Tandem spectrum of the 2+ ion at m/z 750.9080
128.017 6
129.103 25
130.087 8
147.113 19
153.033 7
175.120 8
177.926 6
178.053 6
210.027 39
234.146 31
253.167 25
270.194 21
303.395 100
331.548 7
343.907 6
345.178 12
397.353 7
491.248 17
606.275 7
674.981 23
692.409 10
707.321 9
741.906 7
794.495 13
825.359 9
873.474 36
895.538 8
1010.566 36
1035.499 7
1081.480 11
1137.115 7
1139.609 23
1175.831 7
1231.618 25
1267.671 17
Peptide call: IRPVSLQTDEQSK, probability 0.99
Modifications: none | Bond coverage: 8 of 12 | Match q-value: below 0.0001 | Precursor neutral mass: 1499.801 Da
Peak labels:
1010.566: b9
234.146: y2
129.103: y1-H2O
253.167: b2-NH3
1231.618: y11
1139.609: b10
270.194: b2
147.113: y1
491.248: y4
1267.671: b11
794.495: b7
345.178: y3-NH3
707.321: y6
895.538: b8
130.087: y1-NH3
1035.499: y9
606.275: y5
741.906: precursor-H2O^2+

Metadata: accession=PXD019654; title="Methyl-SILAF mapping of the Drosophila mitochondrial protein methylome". Species sampled: Drosophila melanogaster. Protein digestion was performed with trypsin. Acquired with HCD fragmentation.